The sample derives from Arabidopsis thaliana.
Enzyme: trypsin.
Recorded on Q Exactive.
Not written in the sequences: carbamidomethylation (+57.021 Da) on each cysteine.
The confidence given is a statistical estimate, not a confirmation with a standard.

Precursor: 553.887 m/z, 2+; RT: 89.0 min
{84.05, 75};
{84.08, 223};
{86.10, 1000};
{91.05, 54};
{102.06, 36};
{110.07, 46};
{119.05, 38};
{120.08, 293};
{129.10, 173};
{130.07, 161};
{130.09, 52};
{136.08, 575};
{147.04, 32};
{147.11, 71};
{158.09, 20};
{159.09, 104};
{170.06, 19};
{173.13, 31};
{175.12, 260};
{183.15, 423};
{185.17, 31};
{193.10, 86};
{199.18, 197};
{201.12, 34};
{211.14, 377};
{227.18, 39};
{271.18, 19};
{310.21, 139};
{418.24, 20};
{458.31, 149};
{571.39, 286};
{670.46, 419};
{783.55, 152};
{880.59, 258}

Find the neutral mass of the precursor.
Taking the proton mass 1.00728 off the m/z and then multiplying by 2 gives 1105.759 Da.

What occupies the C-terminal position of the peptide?
Arginine, symbol R.

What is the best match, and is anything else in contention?
LLPLVIGLLR [0.99]

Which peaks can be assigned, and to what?
y_1 175.12
y_4 458.31
y_5 571.39
y_6 670.46
y_7 783.55
y_8 880.59
b_2 227.18
y_1-NH3 158.09
y_2-NH3 271.18
a_2 199.18
internal-LP-CO 183.15
internal-LP 211.14
internal-PLV 310.21
imm. L/I 86.10